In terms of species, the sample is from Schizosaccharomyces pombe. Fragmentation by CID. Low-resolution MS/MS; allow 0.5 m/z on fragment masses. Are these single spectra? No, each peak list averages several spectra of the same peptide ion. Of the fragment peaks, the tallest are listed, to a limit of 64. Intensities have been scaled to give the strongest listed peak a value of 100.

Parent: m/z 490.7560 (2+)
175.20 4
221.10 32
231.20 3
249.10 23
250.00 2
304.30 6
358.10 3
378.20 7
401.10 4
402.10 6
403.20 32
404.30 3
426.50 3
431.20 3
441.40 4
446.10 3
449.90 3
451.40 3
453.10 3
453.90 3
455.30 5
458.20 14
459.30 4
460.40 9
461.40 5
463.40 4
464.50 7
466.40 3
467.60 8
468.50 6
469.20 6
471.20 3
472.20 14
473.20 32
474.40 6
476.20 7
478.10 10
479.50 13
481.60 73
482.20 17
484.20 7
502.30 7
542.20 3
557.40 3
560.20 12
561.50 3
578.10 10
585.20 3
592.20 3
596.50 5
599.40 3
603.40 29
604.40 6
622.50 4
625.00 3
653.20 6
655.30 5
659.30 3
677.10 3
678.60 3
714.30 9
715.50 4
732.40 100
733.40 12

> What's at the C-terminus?
R, that is, arginine.

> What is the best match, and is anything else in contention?
TFETVVER
Confidence in the match: 0.99

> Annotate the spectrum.
175.20 (y1); 221.10 (a2); 231.20 (b2-H2O); 249.10 (b2); 304.30 (y2); 378.20 (b3); 403.20 (y3); 404.30 (y3 13C); 481.60 (prec-H2O++); 502.30 (y4); 560.20 (b5-H2O); 603.40 (y5); 604.40 (y5 13C); 659.30 (b6-H2O); 714.30 (y6-H2O); 732.40 (y6); 733.40 (y6 13C)